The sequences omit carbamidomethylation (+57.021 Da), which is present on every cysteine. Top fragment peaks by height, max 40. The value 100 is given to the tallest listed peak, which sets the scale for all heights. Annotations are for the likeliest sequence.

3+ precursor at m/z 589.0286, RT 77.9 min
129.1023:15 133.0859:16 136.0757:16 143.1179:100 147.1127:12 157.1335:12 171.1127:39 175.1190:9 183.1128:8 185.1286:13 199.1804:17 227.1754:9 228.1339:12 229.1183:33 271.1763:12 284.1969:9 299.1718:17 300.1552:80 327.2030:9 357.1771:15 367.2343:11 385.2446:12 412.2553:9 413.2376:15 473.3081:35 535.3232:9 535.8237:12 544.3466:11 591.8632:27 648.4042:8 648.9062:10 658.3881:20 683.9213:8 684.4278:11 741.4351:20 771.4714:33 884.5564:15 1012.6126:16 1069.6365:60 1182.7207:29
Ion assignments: 147.1127 [y1 +K], 473.3081 [y4 +PTK], 544.3466 [y5 +A], 658.3881 [y6 +N], 771.4714 [y7 +L], 884.5564 [y8 +I], 1012.6126 [y10 +GA], 1069.6365 [y11 +G], 535.3232 [y11++], 1182.7207 [y12 +L], 591.8632 [y12++], 648.4042 [y13++ +I], 683.9213 [y14++ +A], 741.4351 [y15++ +D], 171.1127 [b2 +GI], 284.1969 [b3 +I], 129.1023 [y1-H2O], 143.1179 [a2], 157.1335 [internal AI-CO], 185.1286 [internal AI], 199.1804 [internal II-CO], 227.1754 [internal II], 228.1339 [internal LN], 229.1183 [internal ID], 299.1718 [internal LNA], 300.1552 [internal IDA], 327.2030 [internal PTK], 412.2553 [internal AILN], 413.2376 [internal IIDA], 535.8237 [y11++ M+1], 648.9062 [y13++ M+1], 684.4278 [y14++ M+1]
Interpretation: GIIDAILGGAILNAPTKK [probable]
Modifications: none
Calculated mass: 1764.0509 Da
Error: +7.4 ppm
Matched intensity: 88%
Cleavages seen: 13 of 17
Precursor neutral mass: 1764.064 Da

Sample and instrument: The protease used was trypsin. These spectra were measured on Q Exactive HF.